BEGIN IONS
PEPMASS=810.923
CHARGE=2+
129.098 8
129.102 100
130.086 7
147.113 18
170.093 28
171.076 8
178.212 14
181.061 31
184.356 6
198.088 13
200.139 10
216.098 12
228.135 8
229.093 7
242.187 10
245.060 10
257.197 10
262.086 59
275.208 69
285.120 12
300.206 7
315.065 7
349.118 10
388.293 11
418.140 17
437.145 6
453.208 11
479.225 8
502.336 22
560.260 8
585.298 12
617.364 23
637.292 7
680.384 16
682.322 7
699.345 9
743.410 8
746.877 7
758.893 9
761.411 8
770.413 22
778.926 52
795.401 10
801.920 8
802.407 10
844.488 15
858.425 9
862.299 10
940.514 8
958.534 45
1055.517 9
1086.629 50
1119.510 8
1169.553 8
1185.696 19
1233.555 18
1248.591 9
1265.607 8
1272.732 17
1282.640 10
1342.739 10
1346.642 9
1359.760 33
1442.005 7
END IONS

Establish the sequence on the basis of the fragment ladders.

With a charge of 2+, the precursor at m/z 810.923 amounts to 1619.831 Da as a neutral molecule.

y series (read from the C-terminus; start 19.018, water plus a proton):
y1 147.113: +128.095 = K
y2 275.208: +128.095 = K
y3 388.293: +113.085 = L/I
y4 502.336: +114.043 = N
y5 617.364: +115.028 = D
y7 844.488: +227.124 = a mass that would fit A + R, or L/I + N, or Q + V
y8 958.534: +114.046 = N
y9 1086.629: +128.095 = K
y10 1185.696: +99.067 = V
y11 1272.732: +87.036 = S
y12 1359.760: +87.028 = S
From the last y ion up to MH+: 261.08 = a mass that would fit C(+57.02) + T, or M(+15.99) + N

The b ladder begins at 1.007 (a proton) and is read from the N-terminus:
b2 262.086: +261.079 = a mass that would fit C(+57.02) + T, or M(+15.99) + N
b3 349.118: +87.032 = S
b 1119.510: +770.392 = a gap, not read here
b 1233.555: +114.045 = N
b 1346.642: +113.087 = L/I
Between the last b ion and the whole peptide (MH+ - H2O): 256.19 = perhaps K + K

Partial sequence: <gap 261.079>SSVKN<gap 227.124>DNLKK. Read L as L or I.

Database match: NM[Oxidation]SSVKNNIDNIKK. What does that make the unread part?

NM[Oxidation] weighs 261.078, for the gap of 261.079.
NI weighs 227.127, for the gap of 227.124.
The whole peptide comes to 1619.830 Da, against 1619.831 measured.

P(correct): 99%
Fragment matches: 129.102 = y1-H2O | 130.086 = y1-NH3 | 147.113 = y1 | 198.088 = b2-CH4SO | 200.139 = int NI-CO | 228.135 = int NI | 229.093 = int NN | 242.187 = int IK | 245.060 = b2-NH3 | 257.197 = y2-H2O | 262.086 = b2 | 275.208 = y2 | 285.120 = b3-CH4SO | 349.118 = b3 | 388.293 = y3 | 418.140 = b4-H2O | 502.336 = y4 | 560.260 = b10^2 | 617.364 = y5 | 680.384 = y12^2 | 778.926 = prec-CH4SO^2 | 801.920 = prec-H2O^2 | 802.407 = prec-NH3^2 | 844.488 = y7 | 940.514 = y8-H2O | 958.534 = y8 | 1055.517 = b10-CH4SO | 1086.629 = y9 | 1119.510 = b10 | 1169.553 = b11-CH4SO | 1185.696 = y10 | 1233.555 = b11 | 1272.732 = y11 | 1282.640 = b12-CH4SO | 1342.739 = y12-NH3 | 1346.642 = b12 | 1359.760 = y12